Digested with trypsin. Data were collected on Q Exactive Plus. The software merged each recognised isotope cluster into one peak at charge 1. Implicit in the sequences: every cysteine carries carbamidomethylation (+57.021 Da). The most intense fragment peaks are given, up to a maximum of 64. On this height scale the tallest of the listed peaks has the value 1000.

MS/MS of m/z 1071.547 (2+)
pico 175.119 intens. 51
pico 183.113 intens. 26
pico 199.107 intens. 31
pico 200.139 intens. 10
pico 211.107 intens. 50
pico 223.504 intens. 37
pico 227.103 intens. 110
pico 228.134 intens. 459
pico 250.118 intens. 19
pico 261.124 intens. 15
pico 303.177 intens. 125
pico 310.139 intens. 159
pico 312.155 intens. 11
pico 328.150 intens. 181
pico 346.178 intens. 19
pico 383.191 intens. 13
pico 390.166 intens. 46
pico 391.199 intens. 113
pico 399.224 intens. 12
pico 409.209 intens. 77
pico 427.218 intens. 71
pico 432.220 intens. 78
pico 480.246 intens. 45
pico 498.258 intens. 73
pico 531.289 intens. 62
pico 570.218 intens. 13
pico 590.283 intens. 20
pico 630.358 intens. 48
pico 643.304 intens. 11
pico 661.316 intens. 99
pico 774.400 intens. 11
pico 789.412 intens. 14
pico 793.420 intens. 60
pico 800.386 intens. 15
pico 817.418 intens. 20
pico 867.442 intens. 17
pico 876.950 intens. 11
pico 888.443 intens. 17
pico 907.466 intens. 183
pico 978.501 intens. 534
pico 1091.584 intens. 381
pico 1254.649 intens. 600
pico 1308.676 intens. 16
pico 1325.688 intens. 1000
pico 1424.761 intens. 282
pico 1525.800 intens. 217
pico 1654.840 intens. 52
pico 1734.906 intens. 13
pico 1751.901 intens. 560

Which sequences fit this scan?
* LNYPETVAYIANYVVEGAR | almost certain

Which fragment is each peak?
y1 (175.119), int(PE-CO) (199.107), a2 (200.139), b2-NH3 (211.107), int(PE) (227.103), b2 (228.134), int(YP) (261.124), y3 (303.177), int(PET-H2O) (310.139), int(PET) (328.150), int(YPE) (390.166), b3 (391.199), int(PETV) (427.218), y4 (432.220), int(PETVA) (498.258), y5 (531.289), y6 (630.358), int(PETVAY) (661.316), y7 (793.420), b7-NH3 (800.386), y16-H2O++ (867.442), b8 (888.443), y8 (907.466), y9 (978.501), y10 (1091.584), y11 (1254.649), y12 (1325.688), y13 (1424.761), y14 (1525.800), y15 (1654.840), y16 (1751.901)